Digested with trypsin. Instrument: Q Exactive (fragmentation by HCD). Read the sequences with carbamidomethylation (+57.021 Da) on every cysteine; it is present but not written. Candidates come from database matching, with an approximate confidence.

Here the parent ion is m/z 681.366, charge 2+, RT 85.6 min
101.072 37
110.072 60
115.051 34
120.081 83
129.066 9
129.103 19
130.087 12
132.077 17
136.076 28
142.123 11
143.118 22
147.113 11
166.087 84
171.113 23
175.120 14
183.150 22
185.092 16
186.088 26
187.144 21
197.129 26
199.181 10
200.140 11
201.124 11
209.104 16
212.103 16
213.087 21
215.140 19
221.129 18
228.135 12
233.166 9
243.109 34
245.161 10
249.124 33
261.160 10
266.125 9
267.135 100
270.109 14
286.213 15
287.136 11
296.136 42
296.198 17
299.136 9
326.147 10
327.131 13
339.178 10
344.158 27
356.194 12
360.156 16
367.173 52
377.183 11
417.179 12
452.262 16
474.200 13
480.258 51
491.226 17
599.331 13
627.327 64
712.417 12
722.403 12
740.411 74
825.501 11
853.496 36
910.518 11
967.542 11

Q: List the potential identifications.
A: {"TGHALFLLGGQTF": 0.99}

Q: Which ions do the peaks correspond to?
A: 166.087 is y1, 267.135 is y2, 296.136 is b3, 367.173 is b4, 480.258 is b5, 627.327 is b6, 740.411 is b7, 853.496 is b8, 910.518 is b9, 967.542 is b10, 249.124 is y2-18, 377.183 is y3-18, 491.226 is y5-18, 722.403 is b7-18, 339.178 is a4, 452.262 is a5, 599.331 is a6, 712.417 is a7, 825.501 is a8, 115.051 is internal GG, 143.118 is internal LG-28, 171.113 is internal LG, 186.088 is internal GQ, 209.104 is internal HA, 228.135 is internal LGG, 233.166 is internal LF-28, 243.109 is internal GGQ, 261.160 is internal LF, 266.125 is internal GHA, 287.136 is internal GQT, 344.158 is internal GGQT, 356.194 is internal LGGQ, 101.072 is Q immonium, 110.072 is H immonium, 120.081 is F immonium

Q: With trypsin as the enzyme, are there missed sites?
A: Missed sites: 0.